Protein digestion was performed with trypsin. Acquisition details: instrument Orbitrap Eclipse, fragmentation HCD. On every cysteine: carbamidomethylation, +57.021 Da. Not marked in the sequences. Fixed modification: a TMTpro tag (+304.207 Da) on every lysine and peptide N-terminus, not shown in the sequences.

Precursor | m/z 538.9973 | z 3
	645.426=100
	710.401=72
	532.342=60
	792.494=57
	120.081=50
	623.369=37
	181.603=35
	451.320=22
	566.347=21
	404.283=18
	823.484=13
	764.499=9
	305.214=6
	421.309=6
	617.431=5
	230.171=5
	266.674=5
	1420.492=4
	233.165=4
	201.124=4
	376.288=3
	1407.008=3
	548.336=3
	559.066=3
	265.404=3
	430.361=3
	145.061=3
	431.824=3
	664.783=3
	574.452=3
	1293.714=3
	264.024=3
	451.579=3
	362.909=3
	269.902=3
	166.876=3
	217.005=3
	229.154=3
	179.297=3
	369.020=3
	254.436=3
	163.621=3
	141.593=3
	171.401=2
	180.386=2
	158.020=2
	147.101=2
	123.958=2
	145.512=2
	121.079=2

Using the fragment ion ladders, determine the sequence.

Converting the precursor at m/z 538.9973 (3+) to neutral mass gives 1613.970 Da.

y ions, from the C-terminus, starting at water plus a proton (19.018):
y1 451.320: +432.302 = K(+304.21)
y2 566.347: +115.027 = D
y3 623.369: +57.022 = G
y4 710.401: +87.032 = S
y5 823.484: +113.083 = L/I
The gap from the last y ion to the whole peptide (MH+) is 791.49, which corresponds to an unassigned stretch

Starting from a proton (1.007), the b series reads from the N-terminus:
b1 404.283: +403.276 = V with the terminal +304.21
b2 532.342: +128.059 = Q
b3 645.426: +113.084 = L/I
b4 792.494: +147.068 = F

Sequence matched: VQLFISGDK (theoretical mass 1613.964 Da). Caveat: nothing in these steps tells L from I.

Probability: 0.99
Explained peaks: {"120.081": "immonium F", "145.061": "int SG", "201.124": "int IS", "305.214": "whole tag", "376.288": "a1", "404.283": "b1", "451.320": "y1", "532.342": "b2", "548.336": "y2-H2O", "566.347": "y2", "617.431": "a3", "623.369": "y3", "645.426": "b3", "710.401": "y4", "764.499": "a4", "792.494": "b4", "823.484": "y5"}